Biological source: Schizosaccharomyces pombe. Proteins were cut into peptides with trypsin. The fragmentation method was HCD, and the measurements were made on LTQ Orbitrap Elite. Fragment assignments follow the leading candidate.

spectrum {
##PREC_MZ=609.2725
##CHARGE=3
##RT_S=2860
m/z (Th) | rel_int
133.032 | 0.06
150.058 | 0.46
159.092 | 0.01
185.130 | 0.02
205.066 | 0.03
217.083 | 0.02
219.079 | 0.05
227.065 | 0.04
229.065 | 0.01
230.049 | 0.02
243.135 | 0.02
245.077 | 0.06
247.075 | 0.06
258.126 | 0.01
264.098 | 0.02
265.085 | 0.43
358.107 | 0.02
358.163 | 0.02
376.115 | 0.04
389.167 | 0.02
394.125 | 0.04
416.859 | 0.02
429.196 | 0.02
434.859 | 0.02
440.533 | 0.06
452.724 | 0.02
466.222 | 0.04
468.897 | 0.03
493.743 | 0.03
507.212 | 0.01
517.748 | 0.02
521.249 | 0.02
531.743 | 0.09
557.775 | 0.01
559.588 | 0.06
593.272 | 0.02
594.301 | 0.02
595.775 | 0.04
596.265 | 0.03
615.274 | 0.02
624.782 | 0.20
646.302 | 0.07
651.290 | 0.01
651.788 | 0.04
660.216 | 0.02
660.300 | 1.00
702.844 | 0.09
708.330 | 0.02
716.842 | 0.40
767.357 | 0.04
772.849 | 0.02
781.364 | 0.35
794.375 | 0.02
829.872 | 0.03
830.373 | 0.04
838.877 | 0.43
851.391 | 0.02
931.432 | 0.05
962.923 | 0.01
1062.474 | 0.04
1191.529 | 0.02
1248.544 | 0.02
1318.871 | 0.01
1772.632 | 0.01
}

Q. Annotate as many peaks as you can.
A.
- y1 +M, 150.058
- y2 +D, 265.085
- y3 +E, 394.125
- y4 +I, 507.212
- b5, 594.301
- b7 +EA, 794.375
- b8 +H, 931.432
- b8^2, 466.222
- b9 +M, 1062.474
- b9^2, 531.743
- b10^2 +W, 624.782
- b11^2 +A, 660.300
- b12^2 +I, 716.842
- b13^2 +E, 781.364
- b14^2 +D, 838.877
- y2-H2O, 247.075
- y3-H2O, 376.115
- b11-H2O^2, 651.290
- b11-NH3^2, 651.788
- b12-NH3^2, 708.330
- b13-NH3^2, 772.849
- b14-H2O^2, 829.872
- internal AI, 185.130
- internal ED-CO, 217.083
- internal ED-H2O, 227.065
- internal IE, 243.135
- internal ED, 245.077
- internal WA, 258.126
- internal IED, 358.163
- internal AIED, 429.196
- immonium W, 159.092
- b14-H2O^2+i, 830.373

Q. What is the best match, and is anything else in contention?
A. KAQEHEAHMWAIEDM
Posterior probability: 99%

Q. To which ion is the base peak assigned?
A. m/z 660.300: b11^2, the first 11 residues (KAQEHEAHMWA), charge 2+.